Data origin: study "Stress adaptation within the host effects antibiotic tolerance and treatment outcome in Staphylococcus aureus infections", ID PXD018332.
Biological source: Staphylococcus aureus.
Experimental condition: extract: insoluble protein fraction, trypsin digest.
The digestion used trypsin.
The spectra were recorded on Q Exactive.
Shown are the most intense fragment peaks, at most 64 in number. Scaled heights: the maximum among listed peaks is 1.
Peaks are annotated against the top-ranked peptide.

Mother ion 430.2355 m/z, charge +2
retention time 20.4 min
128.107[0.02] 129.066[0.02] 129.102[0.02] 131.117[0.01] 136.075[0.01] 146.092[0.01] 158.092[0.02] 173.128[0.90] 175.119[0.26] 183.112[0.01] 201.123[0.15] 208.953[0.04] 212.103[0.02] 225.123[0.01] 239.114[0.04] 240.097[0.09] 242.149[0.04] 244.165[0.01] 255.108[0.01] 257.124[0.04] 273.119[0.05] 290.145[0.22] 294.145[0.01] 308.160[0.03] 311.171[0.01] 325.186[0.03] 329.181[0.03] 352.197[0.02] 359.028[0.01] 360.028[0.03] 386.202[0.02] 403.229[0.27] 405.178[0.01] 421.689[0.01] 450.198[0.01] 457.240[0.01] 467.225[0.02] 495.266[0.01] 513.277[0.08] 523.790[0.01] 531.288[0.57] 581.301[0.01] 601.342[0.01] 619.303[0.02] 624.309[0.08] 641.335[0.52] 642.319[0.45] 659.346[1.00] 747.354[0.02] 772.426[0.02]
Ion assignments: 175.12 = y1 +R | 290.15 = y2 +D | 403.23 = y3 +I | 531.29 = y4 +Q | 659.35 = y5 +Q | 772.43 = y6 +L | 201.12 = b2 +SL | 329.18 = b3 +Q | 457.24 = b4 +Q | 158.09 = y1-NH3 | 273.12 = y2-NH3 | 386.20 = y3-NH3 | 513.28 = y4-H2O | 641.34 = y5-H2O | 642.32 = y5-NH3 | 183.11 = b2-H2O | 311.17 = b3-H2O | 173.13 = a2 | 242.15 = internal LQ | 257.12 = internal QQ
Top hit: SLQQIDR
Chance of being right: 0.99
PTMs: none
Molecular formula: C35H62N12O13
Backbone bonds with an ion: 6 of 6
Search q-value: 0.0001
Precursor neutral mass: 858.456 Da
Stretches of unproven order: none